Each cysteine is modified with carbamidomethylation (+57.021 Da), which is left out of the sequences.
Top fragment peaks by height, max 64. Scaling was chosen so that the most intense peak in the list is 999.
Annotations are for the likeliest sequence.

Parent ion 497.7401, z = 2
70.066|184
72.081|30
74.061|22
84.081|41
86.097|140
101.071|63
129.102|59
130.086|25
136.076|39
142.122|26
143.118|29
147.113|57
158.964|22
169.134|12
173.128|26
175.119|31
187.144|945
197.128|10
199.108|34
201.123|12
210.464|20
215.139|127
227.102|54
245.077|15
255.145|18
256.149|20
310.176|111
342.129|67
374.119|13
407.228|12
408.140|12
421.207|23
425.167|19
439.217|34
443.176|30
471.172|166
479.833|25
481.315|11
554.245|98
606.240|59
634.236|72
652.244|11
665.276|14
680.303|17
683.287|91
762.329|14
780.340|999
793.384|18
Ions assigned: 780.340: y6; 187.144: a2; 70.066: Imm-P; 471.172: int PEDE; 86.097: Imm-L/I; 215.139: b2; 310.176: y2; 554.245: y4; 683.287: y5; 634.236: int PEDEY; 342.129: int PED; 129.102: y1-H2O; 147.113: y1; 227.102: int PE; 84.081: Imm-K-NH3; 136.076: Imm-Y; 439.217: y3; 199.108: int PE-CO; 130.086: y1-NH3; 421.207: y3-H2O; 74.061: a1; 245.077: int ED; 665.276: y5-H2O; 762.329: y6-H2O; 374.119: int EDE; 408.140: int DEY; 197.128: b2-H2O
Putative peptide: TIPEDEYK
Match probability: 99%
PTMs: none
Molecular formula: C44H67N9O17
Theoretical neutral mass: 993.4655 Da
Precursor error: +0.2 ppm
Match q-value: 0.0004
Species: Nitrososphaera viennensis
Observed mass: 993.466 Da
Order taken from the database: T1-I2

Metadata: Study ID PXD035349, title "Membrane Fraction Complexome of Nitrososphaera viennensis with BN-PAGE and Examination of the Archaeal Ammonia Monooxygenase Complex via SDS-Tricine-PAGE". This sample is of Nitrososphaera viennensis EN76 origin. Sample details: strain: EN76; material: membrane fraction; medium: freshwater medium with ammonium chloride and pyruvate; setting: continuous bioreactor culture; extract: n-dodecyl-beta-D-maltoside solubilised membrane proteins, gel bands. The peptides result from digestion with trypsin. Tandem mass spectra were obtained on Q Exactive HF. Multiply charged fragments may be listed at their singly charged m/z, since the data were charge-deconvoluted.